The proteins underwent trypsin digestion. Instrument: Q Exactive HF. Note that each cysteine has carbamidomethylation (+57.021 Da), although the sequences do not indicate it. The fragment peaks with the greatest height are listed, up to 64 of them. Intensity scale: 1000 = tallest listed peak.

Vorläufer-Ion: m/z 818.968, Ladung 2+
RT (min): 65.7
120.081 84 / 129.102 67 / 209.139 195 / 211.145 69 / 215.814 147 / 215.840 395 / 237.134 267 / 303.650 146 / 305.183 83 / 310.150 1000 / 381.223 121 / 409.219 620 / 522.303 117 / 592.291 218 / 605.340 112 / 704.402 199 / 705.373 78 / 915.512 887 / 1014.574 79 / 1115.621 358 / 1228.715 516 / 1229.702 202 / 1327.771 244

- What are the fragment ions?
  305.183 → y(3)
592.291 → y(6)
705.373 → y(7)
915.512 → y(9)
1014.574 → y(10)
1115.621 → y(11)
1228.715 → y(12)
1327.771 → y(13)
310.150 → b(3)
409.219 → b(4)
522.303 → b(5)
129.102 → y(1)-18
605.340 → b(6)-18
704.402 → b(7)-18
381.223 → a(4)
209.139 → int(HV-28)
211.145 → int(PL)
237.134 → int(HV)

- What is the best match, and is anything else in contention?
  - TAHVITVPLITDATGK (99%)

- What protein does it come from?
  Tyrosine--tRNA ligase (tyrS, Q8DS44), residues 213 to 228.

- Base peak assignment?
  m/z 310.150 is due to b(3), that is, the first 3 residues (TAH), charge 1+.

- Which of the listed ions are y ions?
  y3, y6, y7, y9, y10, y11, y12 and y13.

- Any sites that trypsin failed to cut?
  No.